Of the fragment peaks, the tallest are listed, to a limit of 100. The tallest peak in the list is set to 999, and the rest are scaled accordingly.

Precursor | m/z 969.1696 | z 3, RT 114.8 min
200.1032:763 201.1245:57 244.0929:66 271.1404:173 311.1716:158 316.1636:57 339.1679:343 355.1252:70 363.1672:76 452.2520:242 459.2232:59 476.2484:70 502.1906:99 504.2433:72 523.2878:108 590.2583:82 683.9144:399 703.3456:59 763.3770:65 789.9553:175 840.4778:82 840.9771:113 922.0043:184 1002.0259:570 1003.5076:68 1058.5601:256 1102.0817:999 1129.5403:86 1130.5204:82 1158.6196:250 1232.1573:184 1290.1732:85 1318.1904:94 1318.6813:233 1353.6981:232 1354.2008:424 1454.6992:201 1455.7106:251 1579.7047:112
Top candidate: AQAGDFLSLC(+57.02)YTPDLAAEVTLQPIRR 90%
Calculated mass: 2904.4804 Da
Error: +2.3 ppm
Backbone bonds with an ion: 11 of 25
Species: Paracoccus denitrificans
Order not fixed by the main ion series: A1-Q2, G4-D5, P13-D14, L15-R26
Peaks accounted for: 683.9144 is y12++, 789.9553 is y14++ +PD, 840.4778 is y15++ +T, 922.0043 is y16++ +Y, 1002.0259 is y17++ +C(+57.02), 1058.5601 is y18++ +L, 1102.0817 is y19++ +S, 1158.6196 is y20++ +L, 1232.1573 is y21++ +F, 1318.1904 is y23++ +GD, 1353.6981 is y24++ +A, 200.1032 is b2 +AQ, 271.1404 is b3 +A, 590.2583 is b6 +GDF, 703.3456 is b7 +L, 201.1245 is internal LS, 244.0929 is internal AGD, 840.9771 is y15++ M+1, 1318.6813 is y23++ M+1, 1354.2008 is y24++ M+1

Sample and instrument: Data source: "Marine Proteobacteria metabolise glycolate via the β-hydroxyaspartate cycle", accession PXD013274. The sample was sourced from Paracoccus denitrificans PD1222. Sample details: strain: PD1222; material: cells; time: mid-exponential phase; extract: SDS lysate, tryptic peptides (SP3). Enzymatic digestion was performed using trypsin. Instrument for these spectra: Q Exactive.